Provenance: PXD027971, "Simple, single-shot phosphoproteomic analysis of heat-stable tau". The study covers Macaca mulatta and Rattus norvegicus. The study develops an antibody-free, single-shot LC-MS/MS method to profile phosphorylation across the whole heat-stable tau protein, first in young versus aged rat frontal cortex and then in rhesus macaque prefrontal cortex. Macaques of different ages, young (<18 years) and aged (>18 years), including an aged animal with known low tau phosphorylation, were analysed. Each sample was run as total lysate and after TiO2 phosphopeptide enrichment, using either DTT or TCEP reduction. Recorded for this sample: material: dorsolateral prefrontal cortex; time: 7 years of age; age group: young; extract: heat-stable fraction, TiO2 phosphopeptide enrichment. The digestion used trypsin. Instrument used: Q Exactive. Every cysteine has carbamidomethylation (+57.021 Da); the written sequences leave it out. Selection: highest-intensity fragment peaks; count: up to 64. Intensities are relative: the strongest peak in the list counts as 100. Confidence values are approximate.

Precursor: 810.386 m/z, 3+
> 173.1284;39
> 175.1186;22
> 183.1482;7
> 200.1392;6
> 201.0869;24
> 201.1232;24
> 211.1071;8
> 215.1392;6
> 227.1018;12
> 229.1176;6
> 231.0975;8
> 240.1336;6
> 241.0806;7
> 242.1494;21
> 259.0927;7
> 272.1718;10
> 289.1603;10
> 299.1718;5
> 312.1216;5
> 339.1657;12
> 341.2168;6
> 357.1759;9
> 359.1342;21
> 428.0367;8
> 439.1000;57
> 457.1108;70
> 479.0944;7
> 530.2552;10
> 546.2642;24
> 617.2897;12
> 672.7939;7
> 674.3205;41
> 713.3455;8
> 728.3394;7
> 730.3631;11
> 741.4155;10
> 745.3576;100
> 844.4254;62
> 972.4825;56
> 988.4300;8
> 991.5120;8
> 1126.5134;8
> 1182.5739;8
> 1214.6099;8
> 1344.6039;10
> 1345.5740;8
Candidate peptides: {"EVQADKEQSEAELQVAQQENR": "very strong"}
Modified residues: none; Chemical formula: C98H161N31O41; Theoretical neutral mass: 2428.1466 Da; Share of listed intensity explained: 54%; Backbone bonds with an ion: 11 of 20; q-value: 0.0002; Order not shown by the fragments: E1-V2, A4-A11, Q18-E19
Explained peaks: 175.1186 (y1), 289.1603 (y2), 546.2642 (y4), 674.3205 (y5), 745.3576 (y6), 844.4254 (y7), 972.4825 (y8), 1214.6099 (y10), 229.1176 (b2), 357.1759 (b3), 672.7939 (b12(2+)), 211.1071 (b2-18), 339.1657 (b3-18), 201.1232 (a2), 201.0869 (internal-EA), 242.1494 (internal-LQ), 299.1718 (internal-VQA), 341.2168 (internal-LQV)